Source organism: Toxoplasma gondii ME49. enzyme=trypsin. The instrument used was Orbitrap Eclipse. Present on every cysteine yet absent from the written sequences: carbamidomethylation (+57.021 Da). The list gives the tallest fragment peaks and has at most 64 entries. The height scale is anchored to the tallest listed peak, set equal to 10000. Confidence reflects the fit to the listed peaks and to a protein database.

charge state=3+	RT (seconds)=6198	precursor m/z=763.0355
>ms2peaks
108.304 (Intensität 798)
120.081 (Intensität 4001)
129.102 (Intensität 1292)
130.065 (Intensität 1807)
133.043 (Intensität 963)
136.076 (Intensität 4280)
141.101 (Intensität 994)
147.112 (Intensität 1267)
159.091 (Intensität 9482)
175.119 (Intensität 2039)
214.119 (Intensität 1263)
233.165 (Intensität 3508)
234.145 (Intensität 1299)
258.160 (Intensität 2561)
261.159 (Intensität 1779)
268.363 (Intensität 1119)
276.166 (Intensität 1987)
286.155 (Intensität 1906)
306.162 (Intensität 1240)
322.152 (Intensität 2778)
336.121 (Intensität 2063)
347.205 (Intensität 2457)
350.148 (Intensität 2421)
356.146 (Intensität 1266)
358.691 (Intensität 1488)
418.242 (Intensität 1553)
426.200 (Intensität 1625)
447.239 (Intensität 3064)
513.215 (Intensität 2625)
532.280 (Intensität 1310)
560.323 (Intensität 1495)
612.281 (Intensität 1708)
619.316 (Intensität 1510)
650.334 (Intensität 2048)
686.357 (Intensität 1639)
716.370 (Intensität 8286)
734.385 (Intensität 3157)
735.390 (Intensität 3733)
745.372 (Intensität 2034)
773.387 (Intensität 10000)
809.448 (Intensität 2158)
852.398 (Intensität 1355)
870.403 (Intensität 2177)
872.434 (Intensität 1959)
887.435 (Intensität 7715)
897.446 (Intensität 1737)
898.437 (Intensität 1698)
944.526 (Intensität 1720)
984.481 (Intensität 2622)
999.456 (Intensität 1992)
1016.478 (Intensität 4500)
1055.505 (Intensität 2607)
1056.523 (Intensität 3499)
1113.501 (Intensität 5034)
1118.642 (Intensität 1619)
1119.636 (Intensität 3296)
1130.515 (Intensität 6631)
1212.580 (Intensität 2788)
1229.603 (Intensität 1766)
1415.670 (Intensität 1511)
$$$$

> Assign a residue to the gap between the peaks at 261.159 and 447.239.
That is a gap of 186.080, so it matches tryptophan (W) (residue mass 186.079).

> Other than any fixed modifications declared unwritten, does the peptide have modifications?
No, none to report.

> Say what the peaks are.
175.12 y1 | 276.17 y2 | 347.21 y3 | 418.24 y4 | 532.28 y5 | 619.32 y6 | 716.37 y7 | 358.69 y7++ | 773.39 y8 | 887.44 y9 | 1016.48 y10 | 1130.52 y11 | 1229.60 y12 | 1415.67 y13 | 261.16 b2 | 447.24 b3 | 872.43 b6 | 258.16 y2-H2O | 870.40 y9-NH3 | 999.46 y10-NH3 | 1113.50 y11-NH3 | 233.17 a2 | 214.12 internal VN | 286.16 internal VW | 350.15 internal WY | 426.20 internal YYV | 513.22 internal WYY | 612.28 internal WYYV | 120.08 immonium F | 136.08 immonium Y | 159.09 immonium W

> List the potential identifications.
LFWYYVWVNENGPSNAATR
Certainty: almost certain